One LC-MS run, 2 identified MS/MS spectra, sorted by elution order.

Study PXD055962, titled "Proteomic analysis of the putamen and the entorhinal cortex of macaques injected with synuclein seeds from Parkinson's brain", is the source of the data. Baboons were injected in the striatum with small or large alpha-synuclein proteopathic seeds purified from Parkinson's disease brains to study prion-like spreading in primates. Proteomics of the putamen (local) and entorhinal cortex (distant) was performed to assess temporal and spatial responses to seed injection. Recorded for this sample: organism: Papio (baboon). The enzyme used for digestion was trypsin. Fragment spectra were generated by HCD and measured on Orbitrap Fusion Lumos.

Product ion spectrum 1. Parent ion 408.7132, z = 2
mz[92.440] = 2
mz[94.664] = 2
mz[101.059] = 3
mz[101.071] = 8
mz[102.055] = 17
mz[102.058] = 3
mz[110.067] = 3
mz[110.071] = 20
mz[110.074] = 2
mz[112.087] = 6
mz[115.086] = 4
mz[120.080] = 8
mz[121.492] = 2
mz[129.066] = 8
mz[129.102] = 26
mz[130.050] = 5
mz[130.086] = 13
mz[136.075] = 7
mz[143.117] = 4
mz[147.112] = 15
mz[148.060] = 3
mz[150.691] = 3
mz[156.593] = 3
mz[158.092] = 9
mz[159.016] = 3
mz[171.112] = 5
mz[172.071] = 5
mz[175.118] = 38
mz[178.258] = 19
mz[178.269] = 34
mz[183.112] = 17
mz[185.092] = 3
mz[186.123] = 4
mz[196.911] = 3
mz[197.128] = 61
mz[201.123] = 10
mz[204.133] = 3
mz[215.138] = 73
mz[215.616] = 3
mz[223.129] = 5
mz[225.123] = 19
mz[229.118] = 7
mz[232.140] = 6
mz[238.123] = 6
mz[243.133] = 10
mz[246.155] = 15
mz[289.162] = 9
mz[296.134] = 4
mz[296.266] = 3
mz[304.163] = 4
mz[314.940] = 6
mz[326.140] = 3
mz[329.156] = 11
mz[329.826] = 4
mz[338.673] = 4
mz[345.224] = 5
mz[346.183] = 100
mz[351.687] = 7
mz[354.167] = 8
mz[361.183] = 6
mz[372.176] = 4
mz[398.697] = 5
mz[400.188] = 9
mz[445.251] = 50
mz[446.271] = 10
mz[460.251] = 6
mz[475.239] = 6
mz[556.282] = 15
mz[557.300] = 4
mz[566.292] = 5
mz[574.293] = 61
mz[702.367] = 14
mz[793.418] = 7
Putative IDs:
1) EIEVGGGR | 95%
PTMs: none
Calculated monoisotopic mass: 815.4137 Da
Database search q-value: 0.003
What each peak is:
346.183  y4
215.138  a2
574.293  y6
445.251  y5
175.118  y1
225.123  b2-H2O
102.055  a1
556.282  y6-H2O
329.156  y4-NH3
201.123  internal-EV-CO
243.133  b2
158.092  y1-NH3
289.162  y3
354.167  b3-H2O
229.118  internal-EV
232.140  y2
112.087  R-NH3 immonium
223.129  y5²⁺
172.071  internal-GGG
372.176  b3

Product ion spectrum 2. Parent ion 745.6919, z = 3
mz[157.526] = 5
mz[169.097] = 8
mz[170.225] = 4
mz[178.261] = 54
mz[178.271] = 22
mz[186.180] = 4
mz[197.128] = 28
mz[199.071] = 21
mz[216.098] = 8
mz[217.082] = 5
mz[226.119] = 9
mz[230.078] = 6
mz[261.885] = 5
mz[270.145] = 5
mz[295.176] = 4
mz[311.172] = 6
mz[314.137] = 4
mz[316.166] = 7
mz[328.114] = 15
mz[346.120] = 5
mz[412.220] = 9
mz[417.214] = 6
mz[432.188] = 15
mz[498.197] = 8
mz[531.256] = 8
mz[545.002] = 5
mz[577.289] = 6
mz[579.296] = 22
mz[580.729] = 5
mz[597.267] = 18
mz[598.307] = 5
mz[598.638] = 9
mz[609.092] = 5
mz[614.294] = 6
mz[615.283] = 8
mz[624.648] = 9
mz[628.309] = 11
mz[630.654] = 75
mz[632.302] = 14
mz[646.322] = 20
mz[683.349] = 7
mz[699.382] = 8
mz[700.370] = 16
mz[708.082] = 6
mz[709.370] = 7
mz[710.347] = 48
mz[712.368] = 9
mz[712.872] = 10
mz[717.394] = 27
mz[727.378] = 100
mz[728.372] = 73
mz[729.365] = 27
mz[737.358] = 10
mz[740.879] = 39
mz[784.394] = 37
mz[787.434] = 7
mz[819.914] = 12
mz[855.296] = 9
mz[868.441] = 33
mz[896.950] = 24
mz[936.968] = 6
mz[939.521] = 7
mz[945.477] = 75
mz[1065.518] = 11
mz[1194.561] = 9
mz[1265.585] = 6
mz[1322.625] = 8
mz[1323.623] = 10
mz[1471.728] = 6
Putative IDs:
1) DTEPGPASGGTLGPSGEEAPRPR | 90%
PTMs: none
Calculated monoisotopic mass: 2234.0564 Da
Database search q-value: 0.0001
Source protein: MTSS I-BAR domain containing 2 (MTSS2, A0A2I3MAS1)
What each peak is:
945.477  y20²⁺
630.654  y20³⁺
740.879  y15²⁺
784.394  y16²⁺
868.441  y18²⁺
896.950  y19²⁺
199.071  b2-H2O
328.114  b3-H2O
819.914  y17²⁺
712.872  y14²⁺ 13C
226.119  internal-GPA
712.368  y14²⁺
216.098  internal-ASG
936.968  y20-NH3²⁺
217.082  b2